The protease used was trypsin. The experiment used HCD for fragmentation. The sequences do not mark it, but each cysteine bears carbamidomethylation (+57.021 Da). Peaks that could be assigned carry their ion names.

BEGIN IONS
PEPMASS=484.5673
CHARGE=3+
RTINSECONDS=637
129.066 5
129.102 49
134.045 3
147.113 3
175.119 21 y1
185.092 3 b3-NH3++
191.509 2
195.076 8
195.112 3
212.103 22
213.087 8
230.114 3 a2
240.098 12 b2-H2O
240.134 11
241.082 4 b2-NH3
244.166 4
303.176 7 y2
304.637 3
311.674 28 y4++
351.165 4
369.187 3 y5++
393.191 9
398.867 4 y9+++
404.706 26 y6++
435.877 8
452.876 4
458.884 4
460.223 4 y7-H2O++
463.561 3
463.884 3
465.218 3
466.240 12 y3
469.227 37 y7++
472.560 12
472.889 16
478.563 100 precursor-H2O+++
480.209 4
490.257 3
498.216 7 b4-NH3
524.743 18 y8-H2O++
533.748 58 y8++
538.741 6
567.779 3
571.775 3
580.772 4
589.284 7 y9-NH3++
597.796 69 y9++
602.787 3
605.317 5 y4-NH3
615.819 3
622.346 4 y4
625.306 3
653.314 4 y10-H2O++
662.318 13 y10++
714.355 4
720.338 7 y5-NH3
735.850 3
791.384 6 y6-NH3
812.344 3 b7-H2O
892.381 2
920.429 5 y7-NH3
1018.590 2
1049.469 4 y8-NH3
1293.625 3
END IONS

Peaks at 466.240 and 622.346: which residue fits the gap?
Gap of 156.106 observed, consistent with residue mass 156.101 for arginine (R).

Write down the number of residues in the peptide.
11 residues in total.

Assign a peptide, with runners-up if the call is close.
#1 QEKEEADRYQR (high, 99%)